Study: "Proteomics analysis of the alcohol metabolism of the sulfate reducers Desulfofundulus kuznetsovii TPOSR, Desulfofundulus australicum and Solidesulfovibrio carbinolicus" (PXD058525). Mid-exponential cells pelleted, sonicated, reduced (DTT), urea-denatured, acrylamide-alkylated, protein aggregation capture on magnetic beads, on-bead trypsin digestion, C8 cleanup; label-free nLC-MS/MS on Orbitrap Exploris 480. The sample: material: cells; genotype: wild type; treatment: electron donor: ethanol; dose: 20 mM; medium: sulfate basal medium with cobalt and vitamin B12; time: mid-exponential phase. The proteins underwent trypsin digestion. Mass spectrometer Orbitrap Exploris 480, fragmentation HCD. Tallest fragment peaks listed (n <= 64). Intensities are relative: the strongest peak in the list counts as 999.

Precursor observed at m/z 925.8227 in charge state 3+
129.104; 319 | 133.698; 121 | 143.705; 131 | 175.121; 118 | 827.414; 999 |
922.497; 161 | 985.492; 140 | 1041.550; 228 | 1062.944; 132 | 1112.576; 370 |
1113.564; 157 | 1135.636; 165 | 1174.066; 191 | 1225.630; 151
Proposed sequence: GELHLSTLANVSSPSGLATLPAYSFSR
Estimated confidence: possible, 60%
Alternative assignments: something else (possible, 40%)
Marked peaks: 175.121 [y1], 827.414 [y7], 1041.550 [y9], 1112.576 [y10], 1113.564 [y22²⁺], 922.497 [b9], 1135.636 [b11]